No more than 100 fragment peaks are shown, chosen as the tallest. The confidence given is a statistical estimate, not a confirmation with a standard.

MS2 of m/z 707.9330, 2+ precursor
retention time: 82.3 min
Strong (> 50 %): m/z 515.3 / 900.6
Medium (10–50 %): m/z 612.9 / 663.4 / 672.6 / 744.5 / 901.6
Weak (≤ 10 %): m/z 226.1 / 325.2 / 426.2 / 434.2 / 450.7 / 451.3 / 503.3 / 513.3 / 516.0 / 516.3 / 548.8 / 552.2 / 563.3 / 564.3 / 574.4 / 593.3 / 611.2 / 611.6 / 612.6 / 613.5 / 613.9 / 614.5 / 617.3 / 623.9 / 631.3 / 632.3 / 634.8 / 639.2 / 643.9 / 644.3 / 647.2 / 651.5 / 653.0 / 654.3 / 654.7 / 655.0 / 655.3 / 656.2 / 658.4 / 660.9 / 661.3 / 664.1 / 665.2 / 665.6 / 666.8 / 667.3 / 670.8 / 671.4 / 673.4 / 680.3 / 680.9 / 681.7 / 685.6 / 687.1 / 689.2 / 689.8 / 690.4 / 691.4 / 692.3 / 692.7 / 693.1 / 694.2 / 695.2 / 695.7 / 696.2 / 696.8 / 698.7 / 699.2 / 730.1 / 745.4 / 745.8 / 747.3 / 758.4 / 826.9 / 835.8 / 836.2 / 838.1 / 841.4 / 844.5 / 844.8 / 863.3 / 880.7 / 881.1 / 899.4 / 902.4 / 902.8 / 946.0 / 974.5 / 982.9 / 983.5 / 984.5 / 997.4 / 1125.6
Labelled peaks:
  515.3 y5
  574.4 b3
  613.5 b4-H2O
  654.3 y7-NH3
  671.4 y7
  744.5 b5
  745.4 b5 isotope
  841.4 y9
  900.6 b7
  901.6 b7 isotope
  1125.6 b9
Candidate: [TMTpro]-VVAGIGVPQVTA
Match probability: 0.99
Runners-up: nothing close
Chemical formula: C58[13C]7H112N14[15N]2O18 | Precursor error: -0.1 ppm | Matched intensity: 37% | Bonds covered: 4 of 11 | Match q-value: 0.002 | Organism: Streptomyces formicae | Precursor neutral mass: 1413.851 Da | Stretches of unproven order: V1-A3, G4-I5, G6-V7, P8-Q9, V10-A12

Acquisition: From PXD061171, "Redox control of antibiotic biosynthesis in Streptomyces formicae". The sample was taken from Streptomyces formicae. The protein sample was treated with trypsin for digestion. The peptide ions were fragmented by CID; the mass spectrometer was Orbitrap Eclipse. The fragment scans are low resolution (about ±0.5 m/z).